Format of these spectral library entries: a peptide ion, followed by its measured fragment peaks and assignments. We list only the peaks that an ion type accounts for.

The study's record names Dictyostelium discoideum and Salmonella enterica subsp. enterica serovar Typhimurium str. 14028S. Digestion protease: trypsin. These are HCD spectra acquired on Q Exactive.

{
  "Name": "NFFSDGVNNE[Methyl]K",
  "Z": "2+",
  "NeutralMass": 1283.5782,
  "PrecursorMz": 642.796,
  "peaks": {"120.08": [86, "immonium F"], "129.10": [29, "y1-H2O"], "130.09": [7, "y1-NH3"], "147.11": [14, "y1"], "207.11": [5, "internal FS-CO"], "217.10": [17, "internal FS-H2O"], "229.09": [6, "internal NN"], "234.12": [100, "a2"], "235.11": [4, "internal FS"], "245.09": [3, "b2-NH3"], "262.12": [25, "b2"], "290.17": [2, "y2"], "387.18": [5, "y3-NH3"], "391.17": [5, "b3-H2O"], "404.21": [6, "y3"], "409.19": [15, "b3"], "501.23": [6, "y4-NH3"], "518.26": [17, "y4"], "674.34": [20, "y6"], "789.37": [11, "y7"], "859.38": [5, "y8-NH3"], "876.40": [35, "y8"], "1006.43": [6, "y9-NH3"], "1023.47": [29, "y9"]}
}
Estimated confidence: 0.90

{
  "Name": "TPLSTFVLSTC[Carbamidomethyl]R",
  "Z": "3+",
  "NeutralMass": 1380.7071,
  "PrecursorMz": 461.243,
  "peaks": {"120.08": [47, "immonium F"], "133.04": [4, "immonium C(cam)"], "158.09": [3, "y1-NH3"], "171.11": [4, "a2"], "173.13": [9, "internal LS-CO"], "175.12": [18, "y1"], "183.15": [11, "internal PL-CO"], "201.12": [9, "internal LS"], "211.14": [11, "internal PL"], "247.14": [28, "internal FV"], "280.17": [4, "internal PLS-H2O"], "298.17": [11, "internal PLS"], "312.19": [9, "b3"], "318.12": [3, "y2-NH3"], "335.15": [9, "y2"], "381.21": [9, "b4-H2O"], "436.20": [25, "y3"], "482.26": [18, "b5-H2O"], "500.27": [5, "b5"], "506.20": [3, "y4-NH3"], "523.23": [100, "y4"], "618.30": [13, "y5-H2O"], "629.33": [22, "b6-H2O"], "636.31": [67, "y5"], "647.33": [45, "b6"], "728.39": [4, "b7-H2O"], "735.38": [12, "y6"], "746.40": [9, "b7"]}
}
Estimated confidence: 0.99